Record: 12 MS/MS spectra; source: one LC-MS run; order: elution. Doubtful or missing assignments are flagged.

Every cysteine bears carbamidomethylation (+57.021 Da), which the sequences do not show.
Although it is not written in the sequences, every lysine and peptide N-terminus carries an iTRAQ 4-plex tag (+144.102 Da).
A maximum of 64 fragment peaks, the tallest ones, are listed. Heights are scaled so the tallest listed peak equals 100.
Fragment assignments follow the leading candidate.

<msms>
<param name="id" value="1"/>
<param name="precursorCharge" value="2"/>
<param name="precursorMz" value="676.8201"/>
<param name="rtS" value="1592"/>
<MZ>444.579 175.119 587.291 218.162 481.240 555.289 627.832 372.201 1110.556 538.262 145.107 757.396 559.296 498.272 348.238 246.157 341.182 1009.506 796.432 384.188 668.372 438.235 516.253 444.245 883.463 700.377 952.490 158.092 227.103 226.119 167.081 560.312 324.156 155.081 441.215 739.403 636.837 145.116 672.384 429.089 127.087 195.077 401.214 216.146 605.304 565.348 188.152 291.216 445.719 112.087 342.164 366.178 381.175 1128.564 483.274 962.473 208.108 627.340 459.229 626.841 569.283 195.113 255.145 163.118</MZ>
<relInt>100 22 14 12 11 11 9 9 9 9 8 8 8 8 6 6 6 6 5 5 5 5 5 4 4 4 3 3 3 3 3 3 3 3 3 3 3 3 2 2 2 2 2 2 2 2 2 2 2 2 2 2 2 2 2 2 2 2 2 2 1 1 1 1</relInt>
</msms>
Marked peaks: y1+ 175.119, y3+ 401.214, y4+ 498.272, y5+ 555.289, y6+ 668.372, y7+ 739.403, y8+ 796.432, y9+ 883.463, b1+ 246.157, y1-NH3+ 158.092, y3-NH3+ 384.188, y4-NH3+ 481.240, y5-NH3+ 538.262, y10-H3PO4+ 952.490, y11-H3PO4+ 1009.506, b3-H3PO4+ 372.201, b4-H3PO4+ 459.229, b5-H3PO4+ 516.253, b6-H3PO4+ 587.291, b7-H3PO4+ 700.377, b8-H3PO4+ 757.396, a1+ 218.162, prec-H3PO4++ 627.832, internal GP-CO 127.087, internal GP 155.081, internal PP 195.113, internal PE 227.103, internal PPE 324.156, internal GPPE 381.175, R-NH3 immonium 112.087, whole tag 145.107
ID: TGS(ph)SGALGPPER
Estimated probability: 0.98
Chemical formula: C50[13C]3H90N16[15N]O22P
Mass error: +0.1 ppm
Matched intensity: 50%
Protein: Protein phosphatase 1 regulatory subunit 12C (PPP1R12C, Q9BZL4)

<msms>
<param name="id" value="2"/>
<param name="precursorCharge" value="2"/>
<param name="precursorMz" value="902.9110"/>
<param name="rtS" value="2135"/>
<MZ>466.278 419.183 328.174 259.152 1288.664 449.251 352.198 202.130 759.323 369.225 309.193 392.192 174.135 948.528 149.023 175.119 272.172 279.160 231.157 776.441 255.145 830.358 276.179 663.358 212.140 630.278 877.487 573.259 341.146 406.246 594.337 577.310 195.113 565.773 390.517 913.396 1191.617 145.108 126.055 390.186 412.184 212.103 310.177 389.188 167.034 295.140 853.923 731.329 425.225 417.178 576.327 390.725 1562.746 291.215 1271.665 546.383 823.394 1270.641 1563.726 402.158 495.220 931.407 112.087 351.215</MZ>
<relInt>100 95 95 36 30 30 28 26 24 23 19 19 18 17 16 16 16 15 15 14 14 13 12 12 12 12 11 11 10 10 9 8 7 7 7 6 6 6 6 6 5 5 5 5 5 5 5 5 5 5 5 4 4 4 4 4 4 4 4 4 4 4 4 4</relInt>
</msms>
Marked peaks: y1+ 175.119, y2+ 272.172, y3+ 369.225, y4+ 466.278, y5+ 594.337, b1+ 202.130, b2+ 259.152, b3+ 419.183, b5+ 573.259, b6+ 630.278, b7+ 759.323, b8+ 830.358, b9+ 931.407, y2-NH3+ 255.145, y3-H2O+ 351.215, y3-NH3+ 352.198, y4-NH3+ 449.251, y5-NH3+ 577.310, y6-H3PO4+ 663.358, y7-H3PO4+ 776.441, y8-H3PO4+ 877.487, y9-H3PO4+ 948.528, y12-H3PO4+ 1191.617, y13-H3PO4+ 1288.664, b9-H2O+ 913.396, a1+ 174.135, a2+ 231.157, a7+ 731.329, prec-H3PO4++ 853.923, internal PP 195.113, internal PGG 212.103, internal PGGE 341.146, internal PGGEA 412.184, R-NH3 immonium 112.087, whole tag 145.108
ID: GGCPGGEATLS(ph)QPPPR
Estimated probability: 0.99
Chemical formula: C69[13C]3H118N22[15N]O27PS
Mass error: -1.2 ppm
Matched intensity: 68%
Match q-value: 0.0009
Protein: Transcription factor BTF3 (BTF3, P20290)

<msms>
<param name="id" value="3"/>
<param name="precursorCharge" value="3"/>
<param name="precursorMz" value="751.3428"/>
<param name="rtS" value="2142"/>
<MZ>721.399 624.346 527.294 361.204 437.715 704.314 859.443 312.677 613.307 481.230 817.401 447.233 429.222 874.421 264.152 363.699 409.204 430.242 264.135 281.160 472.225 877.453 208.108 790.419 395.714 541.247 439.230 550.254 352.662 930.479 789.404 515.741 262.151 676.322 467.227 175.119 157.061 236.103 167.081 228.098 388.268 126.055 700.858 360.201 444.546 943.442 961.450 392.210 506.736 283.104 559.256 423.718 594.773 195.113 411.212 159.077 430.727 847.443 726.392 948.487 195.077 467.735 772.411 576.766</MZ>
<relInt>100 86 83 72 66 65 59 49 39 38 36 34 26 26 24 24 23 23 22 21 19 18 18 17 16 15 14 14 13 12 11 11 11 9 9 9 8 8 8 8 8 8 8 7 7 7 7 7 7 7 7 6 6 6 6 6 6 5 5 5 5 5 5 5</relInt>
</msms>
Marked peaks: y1+ 175.119, y2+ 262.151, y4+ 430.242, y5+ 527.294, y5++ 264.152, y6+ 624.346, y6++ 312.677, y7+ 721.399, y7++ 361.204, y11++ 559.256, b3+ 360.201, b4+ 447.233, b6+ 704.314, b7+ 817.401, b8+ 874.421, b9+ 961.450, y8-H3PO4+ 790.419, y8-H3PO4++ 395.714, y9-H3PO4+ 877.453, y9-H3PO4++ 439.230, y10-H3PO4+ 948.487, y11-H2O++ 550.254, b4-H2O+ 429.222, b9-H2O+ 943.442, a6+ 676.322, a7+ 789.404, internal SA 159.077, internal PP 195.113
ID: AGSSPCLGSSSAASS(ph)PPPPASR
Estimated probability: 0.95
Chemical formula: C86[13C]3H147N27[15N]O36PS
Mass error: +0.2 ppm
Matched intensity: 60%
Protein: Helicase SRCAP (SRCAP, Q6ZRS2)

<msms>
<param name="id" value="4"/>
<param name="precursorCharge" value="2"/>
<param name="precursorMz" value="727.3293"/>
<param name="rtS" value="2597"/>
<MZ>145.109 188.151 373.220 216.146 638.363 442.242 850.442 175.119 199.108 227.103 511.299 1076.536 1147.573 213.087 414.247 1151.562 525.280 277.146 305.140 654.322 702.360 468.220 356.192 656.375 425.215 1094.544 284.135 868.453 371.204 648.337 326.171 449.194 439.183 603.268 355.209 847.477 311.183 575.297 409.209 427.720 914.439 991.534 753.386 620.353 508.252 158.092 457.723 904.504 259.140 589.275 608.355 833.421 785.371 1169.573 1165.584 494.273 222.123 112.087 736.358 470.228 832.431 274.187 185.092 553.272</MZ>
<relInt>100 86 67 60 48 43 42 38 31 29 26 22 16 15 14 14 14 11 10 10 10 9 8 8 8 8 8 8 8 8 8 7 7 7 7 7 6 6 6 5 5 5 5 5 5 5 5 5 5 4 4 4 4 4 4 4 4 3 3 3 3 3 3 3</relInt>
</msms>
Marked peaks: y1+ 175.119, y3+ 373.220, b1+ 216.146, b3+ 442.242, b5+ 654.322, b7+ 914.439, y1-NH3+ 158.092, y2-NH3+ 259.140, y3-H2O+ 355.209, y3-NH3+ 356.192, y5-H3PO4+ 589.275, y6-H3PO4+ 702.360, y8-H3PO4++ 457.723, b7-CH4SO+ 850.442, a1+ 188.151, a3+ 414.247, internal PD-CO 185.092, internal PT 199.108, internal PD 213.087, internal PE 227.103, internal PDL 326.171, internal PEPD 439.183, R-NH3 immonium 112.087, whole tag 145.109
ID: APEPDLM(ox)S(ph)PTR
Estimated probability: 0.99
Chemical formula: C55[13C]3H97N15[15N]O23PS
Mass error: -0.1 ppm
Matched intensity: 64%
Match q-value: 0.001
Protein: Dedicator of cytokinesis protein 5 (DOCK5, Q9H7D0)

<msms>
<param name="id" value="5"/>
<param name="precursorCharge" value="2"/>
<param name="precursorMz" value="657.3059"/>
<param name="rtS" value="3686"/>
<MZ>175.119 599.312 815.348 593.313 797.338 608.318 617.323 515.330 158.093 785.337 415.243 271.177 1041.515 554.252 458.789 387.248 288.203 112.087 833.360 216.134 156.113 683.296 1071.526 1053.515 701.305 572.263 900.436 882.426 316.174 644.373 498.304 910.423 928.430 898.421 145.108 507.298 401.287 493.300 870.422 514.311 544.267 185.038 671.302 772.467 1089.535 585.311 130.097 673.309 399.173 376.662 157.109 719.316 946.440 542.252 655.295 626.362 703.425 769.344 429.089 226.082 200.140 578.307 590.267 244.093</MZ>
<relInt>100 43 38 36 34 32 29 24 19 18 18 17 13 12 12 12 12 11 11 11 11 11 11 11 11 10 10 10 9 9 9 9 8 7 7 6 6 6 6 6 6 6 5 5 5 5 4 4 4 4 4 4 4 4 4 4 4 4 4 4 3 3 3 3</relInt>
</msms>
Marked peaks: y1+ 175.119, y5+ 683.296, b2+ 316.174, b3+ 415.243, y1-H2O+ 157.109, y1-NH3+ 158.093, y5-H3PO4+ 585.311, y8-H3PO4+ 900.436, b9-H3PO4+ 1041.515, a3+ 387.248, prec-H3PO4++ 608.318, R-NH3 immonium 112.087, whole tag 145.108
ID: NGVTDLS(ph)MPR
Estimated probability: 0.70
Other possibilities: S(ph)NQMNNILR (prob. 0.10); NGVT(ph)DLSMPR (prob. 0.10)

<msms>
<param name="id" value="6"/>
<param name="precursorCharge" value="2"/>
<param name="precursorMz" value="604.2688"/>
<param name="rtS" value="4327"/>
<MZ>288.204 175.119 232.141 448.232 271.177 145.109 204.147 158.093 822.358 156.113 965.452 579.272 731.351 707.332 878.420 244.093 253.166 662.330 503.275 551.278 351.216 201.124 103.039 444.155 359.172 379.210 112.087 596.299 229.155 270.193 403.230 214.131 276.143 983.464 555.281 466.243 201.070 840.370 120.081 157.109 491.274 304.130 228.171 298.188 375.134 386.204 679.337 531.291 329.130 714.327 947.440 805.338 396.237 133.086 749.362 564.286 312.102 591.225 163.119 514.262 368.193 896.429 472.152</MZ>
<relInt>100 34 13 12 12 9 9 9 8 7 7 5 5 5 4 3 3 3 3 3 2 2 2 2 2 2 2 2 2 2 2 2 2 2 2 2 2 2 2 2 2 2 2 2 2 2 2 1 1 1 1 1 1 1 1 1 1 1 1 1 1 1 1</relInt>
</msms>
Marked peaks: y1+ 175.119, y2+ 288.204, y3+ 403.230, y4+ 531.291, y5+ 662.330, b1+ 232.141, b2+ 379.210, y1-H2O+ 157.109, y1-NH3+ 158.093, y2-H2O+ 270.193, y2-NH3+ 271.177, y3-NH3+ 386.204, y4-NH3+ 514.262, y6-H3PO4+ 731.351, y7-H3PO4+ 878.420, b3-H3PO4+ 448.232, b4-H3PO4+ 579.272, b5-H3PO4+ 707.332, b6-H3PO4+ 822.358, a1+ 204.147, a2+ 351.216, prec-H3PO4++ 555.281, internal QD 244.093, internal MQD 375.134, R-NH3 immonium 112.087, F immonium 120.081, whole tag 145.109
ID: SFS(ph)MQDLR
Estimated probability: 0.95
Chemical formula: C45[13C]3H79N13[15N]O18PS
Mass error: +0.4 ppm
Matched intensity: 78%
Protein: Receptor expression-enhancing protein 4 (REEP4, Q9H6H4)

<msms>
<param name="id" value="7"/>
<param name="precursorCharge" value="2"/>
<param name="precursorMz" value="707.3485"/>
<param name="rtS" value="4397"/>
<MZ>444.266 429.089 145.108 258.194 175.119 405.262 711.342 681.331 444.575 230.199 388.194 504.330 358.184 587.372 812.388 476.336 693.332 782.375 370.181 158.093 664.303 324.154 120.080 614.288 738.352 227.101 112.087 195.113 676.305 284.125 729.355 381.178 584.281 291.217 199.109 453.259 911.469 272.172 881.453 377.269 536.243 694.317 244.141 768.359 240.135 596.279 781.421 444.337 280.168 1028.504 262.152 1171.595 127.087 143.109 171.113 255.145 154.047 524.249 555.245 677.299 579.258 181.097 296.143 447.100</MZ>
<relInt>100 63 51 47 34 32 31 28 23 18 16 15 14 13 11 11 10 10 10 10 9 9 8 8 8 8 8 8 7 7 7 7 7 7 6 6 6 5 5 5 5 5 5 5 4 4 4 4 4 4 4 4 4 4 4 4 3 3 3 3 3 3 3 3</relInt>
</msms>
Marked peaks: y1+ 175.119, b1+ 258.194, b2+ 405.262, b3+ 504.330, y1-NH3+ 158.093, y2-H3PO4+ 244.141, y4-H3PO4+ 388.194, y6-H3PO4+ 614.288, y7-H3PO4+ 711.342, y8-H3PO4+ 812.388, y9-H3PO4+ 911.469, b4-H2O+ 587.372, a1+ 230.199, a2+ 377.269, a3+ 476.336, internal PEG 284.125, internal PPE 324.154, internal PPEG 381.178, R-NH3 immonium 112.087, F immonium 120.080, whole tag 145.108
ID: LFVTPPEGSS(ph)R
Estimated probability: 0.50
Other possibilities: LFVTPPEGS(ph)SR (prob. 0.35); LFVT(ph)PPEGSSR (prob. 0.15)
These differ only in where the modification sits.
Protein: Ensconsin (MAP7, Q14244)

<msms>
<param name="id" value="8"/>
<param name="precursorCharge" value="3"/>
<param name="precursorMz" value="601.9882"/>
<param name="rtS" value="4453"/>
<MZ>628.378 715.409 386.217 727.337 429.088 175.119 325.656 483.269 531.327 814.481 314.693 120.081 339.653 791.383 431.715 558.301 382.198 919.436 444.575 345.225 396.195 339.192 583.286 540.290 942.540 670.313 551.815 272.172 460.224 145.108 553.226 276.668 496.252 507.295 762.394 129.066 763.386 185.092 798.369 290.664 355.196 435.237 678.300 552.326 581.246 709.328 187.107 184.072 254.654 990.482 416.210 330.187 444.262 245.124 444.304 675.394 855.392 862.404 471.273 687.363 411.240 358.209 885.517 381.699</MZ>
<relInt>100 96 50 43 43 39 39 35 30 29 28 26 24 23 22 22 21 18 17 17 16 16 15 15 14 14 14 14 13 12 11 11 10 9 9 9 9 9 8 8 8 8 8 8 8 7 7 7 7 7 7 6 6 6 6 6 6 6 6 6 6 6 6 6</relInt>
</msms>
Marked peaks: y1+ 175.119, y3+ 345.225, y5+ 531.327, y6+ 628.378, y6++ 314.693, y7+ 715.409, y7++ 358.209, y8+ 814.481, y9+ 885.517, y10+ 942.540, y11++ 507.295, b4+ 581.246, b5+ 678.300, b6+ 791.383, b8+ 919.436, b9+ 990.482, b3-H3PO4+ 386.217, b4-H3PO4+ 483.269, a6+ 763.386, internal AG 129.066, internal SP 185.092, internal VS 187.107, internal AVSP 355.196, whole tag 145.108
ID: ATS(ph)PPLAGAVSPSVAVR
Estimated probability: 0.80
Other possibilities: AT(ph)SPPLAGAVSPSVAVR (prob. 0.20)
These differ only in where the modification sits.
Protein: Zinc finger protein 469 (ZNF469, Q96JG9)

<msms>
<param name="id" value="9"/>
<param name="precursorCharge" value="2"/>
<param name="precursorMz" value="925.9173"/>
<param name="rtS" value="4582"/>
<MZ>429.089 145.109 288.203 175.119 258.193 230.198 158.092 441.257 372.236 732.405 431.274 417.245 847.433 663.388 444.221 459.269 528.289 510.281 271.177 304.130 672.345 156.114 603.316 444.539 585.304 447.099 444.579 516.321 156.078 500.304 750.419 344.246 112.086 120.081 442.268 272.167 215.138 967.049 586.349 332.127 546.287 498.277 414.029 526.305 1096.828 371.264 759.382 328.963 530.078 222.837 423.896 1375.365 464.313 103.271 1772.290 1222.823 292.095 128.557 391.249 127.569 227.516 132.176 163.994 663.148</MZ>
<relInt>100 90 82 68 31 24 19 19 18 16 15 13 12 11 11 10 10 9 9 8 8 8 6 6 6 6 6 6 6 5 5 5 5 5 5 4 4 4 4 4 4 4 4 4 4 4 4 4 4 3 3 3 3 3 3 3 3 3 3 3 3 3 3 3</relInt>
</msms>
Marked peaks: y1+ 175.119, y2+ 288.203, y3+ 417.245, y4+ 516.321, y5+ 663.388, b1+ 258.193, b2+ 372.236, b3+ 459.269, b5+ 603.316, y1-NH3+ 158.092, y2-NH3+ 271.177, y6-H3PO4+ 732.405, y7-H3PO4+ 847.433, b3-H2O+ 441.257, b4-H2O+ 528.289, b5-H2O+ 585.304, b6-H2O+ 672.345, b7-H2O+ 759.382, a1+ 230.198, a2+ 344.246, a3+ 431.274, R-NH3 immonium 112.086, F immonium 120.081, whole tag 145.109, b3-H2O+ M+1 442.268
ID: LNSSGSSEDS(ph)FVEIR
Estimated probability: 0.60
Other possibilities: LNSSGS(ph)SEDSFVEIR (prob. 0.25); LNSSGSS(ph)EDSFVEIR (prob. 0.10)
These differ only in where the modification sits.
Protein: Optineurin (OPTN, Q96CV9)

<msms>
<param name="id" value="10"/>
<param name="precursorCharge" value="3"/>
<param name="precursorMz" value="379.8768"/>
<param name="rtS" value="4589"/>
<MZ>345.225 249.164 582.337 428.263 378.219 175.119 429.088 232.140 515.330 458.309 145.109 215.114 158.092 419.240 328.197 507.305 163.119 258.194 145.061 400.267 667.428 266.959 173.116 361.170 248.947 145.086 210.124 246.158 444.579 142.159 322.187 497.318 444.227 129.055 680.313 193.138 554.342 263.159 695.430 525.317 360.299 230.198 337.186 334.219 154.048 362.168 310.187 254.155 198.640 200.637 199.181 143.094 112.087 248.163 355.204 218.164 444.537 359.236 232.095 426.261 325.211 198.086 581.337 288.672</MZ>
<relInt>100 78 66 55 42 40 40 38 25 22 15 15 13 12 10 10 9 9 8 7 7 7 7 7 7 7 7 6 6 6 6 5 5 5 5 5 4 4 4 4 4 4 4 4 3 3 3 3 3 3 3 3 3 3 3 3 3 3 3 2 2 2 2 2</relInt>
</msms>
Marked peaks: y1+ 175.119, y2+ 232.140, y3+ 345.225, y3++ 173.116, y4+ 458.309, y5+ 515.330, b1+ 246.158, b5+ 680.313, y1-NH3+ 158.092, y2-NH3+ 215.114, y3-NH3+ 328.197, b3-H3PO4+ 428.263, b4-H3PO4+ 525.317, b5-H3PO4+ 582.337, a1+ 218.164, R-NH3 immonium 112.087, whole tag 145.109
ID: TLS(ph)PGILGR
Estimated probability: 0.98
Chemical formula: C44[13C]3H85N13[15N]O16P
Mass error: +0.8 ppm
Matched intensity: 53%
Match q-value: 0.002
Protein: DALR anticodon-binding domain-containing protein 3 (DALRD3, Q5D0E6)

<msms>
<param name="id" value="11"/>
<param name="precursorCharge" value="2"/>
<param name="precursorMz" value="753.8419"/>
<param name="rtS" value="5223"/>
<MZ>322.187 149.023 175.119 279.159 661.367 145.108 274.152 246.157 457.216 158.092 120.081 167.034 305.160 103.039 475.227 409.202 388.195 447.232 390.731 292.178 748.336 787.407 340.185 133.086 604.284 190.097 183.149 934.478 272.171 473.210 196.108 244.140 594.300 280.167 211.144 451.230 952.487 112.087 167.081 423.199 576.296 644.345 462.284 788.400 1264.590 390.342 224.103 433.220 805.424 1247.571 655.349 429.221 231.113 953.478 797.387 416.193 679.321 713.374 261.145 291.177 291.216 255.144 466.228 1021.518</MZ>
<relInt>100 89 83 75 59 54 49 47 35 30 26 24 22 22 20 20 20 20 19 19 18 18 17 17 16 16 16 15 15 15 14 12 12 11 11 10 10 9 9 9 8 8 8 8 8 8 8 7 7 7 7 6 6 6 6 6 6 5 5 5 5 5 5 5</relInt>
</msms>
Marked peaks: y1+ 175.119, y2+ 322.187, y3+ 451.230, y5+ 661.367, b1+ 274.152, b2+ 388.195, b3+ 475.227, b5+ 679.321, y1-NH3+ 158.092, y2-NH3+ 305.160, y3-H2O+ 433.220, y5-NH3+ 644.345, y7-H3PO4+ 787.407, y8-H3PO4+ 934.478, y9-H3PO4+ 1021.518, b3-H2O+ 457.216, b4-H2O+ 604.284, b6-H3PO4+ 748.336, a1+ 246.157, a3+ 447.232, internal PL-CO 183.149, internal PL 211.144, internal PLE 340.185, R-NH3 immonium 112.087, F immonium 120.081, whole tag 145.108, y7-H3PO4+ M+1 788.400
ID: ENSFGS(ph)PLEFR
Estimated probability: 0.98
Chemical formula: C61[13C]3H96N16[15N]O23P
Mass error: +1.3 ppm
Matched intensity: 58%
Protein: Serine/arginine repetitive matrix protein 2 (SRRM2, Q9UQ35)

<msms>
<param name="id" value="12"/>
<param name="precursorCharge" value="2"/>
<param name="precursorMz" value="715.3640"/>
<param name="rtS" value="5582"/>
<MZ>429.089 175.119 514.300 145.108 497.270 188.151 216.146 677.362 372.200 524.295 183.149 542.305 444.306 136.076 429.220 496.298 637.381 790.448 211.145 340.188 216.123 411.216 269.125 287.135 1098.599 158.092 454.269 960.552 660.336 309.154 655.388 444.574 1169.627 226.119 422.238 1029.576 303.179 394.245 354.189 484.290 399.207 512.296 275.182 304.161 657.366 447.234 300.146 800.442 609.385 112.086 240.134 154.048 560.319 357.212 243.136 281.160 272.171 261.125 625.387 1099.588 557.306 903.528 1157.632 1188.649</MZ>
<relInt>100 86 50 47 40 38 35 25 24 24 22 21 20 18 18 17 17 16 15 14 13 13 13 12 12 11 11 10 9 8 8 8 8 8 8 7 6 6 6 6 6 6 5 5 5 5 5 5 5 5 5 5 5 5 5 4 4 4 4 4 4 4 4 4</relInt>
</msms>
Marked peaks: y1+ 175.119, y2+ 304.161, y4+ 514.300, y5+ 677.362, y6+ 790.448, y7+ 903.528, y8+ 960.552, b1+ 216.146, b2+ 303.179, y1-NH3+ 158.092, y2-NH3+ 287.135, y4-NH3+ 497.270, y5-NH3+ 660.336, y9-H3PO4+ 1029.576, b3-H3PO4+ 372.200, b4-H3PO4+ 429.220, b5-H3PO4+ 542.305, b6-H3PO4+ 655.388, b10-H3PO4+ 1157.632, a1+ 188.151, a2+ 275.182, internal PL-CO 183.149, internal PL 211.145, internal LE 243.136, internal YP 261.125, internal PLE 340.188, R-NH3 immonium 112.086, Y immonium 136.076, whole tag 145.108
ID: ASS(ph)GLLYPLER
Estimated probability: 0.98
Chemical formula: C58[13C]3H101N15[15N]O21P
Mass error: -0.1 ppm
Matched intensity: 60%
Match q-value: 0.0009
Protein: FACT complex subunit SSRP1 (SSRP1, Q08945)

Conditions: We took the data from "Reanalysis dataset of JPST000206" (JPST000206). The sample originates from Homo sapiens. Quantitative phosphoproteomics comparing a metastatic clone of the colorectal cancer cell line HCT116 with its non-metastatic parent clone. Experimental condition: strain: HCT116; material: cells; extract: IMAC phosphopeptide enrichment; itraq mix: metastatic clone (116, 117) and non-metastatic parent clone (114, 115). Cleavage enzyme: trypsin. Acquisition was done on LTQ Orbitrap Velos.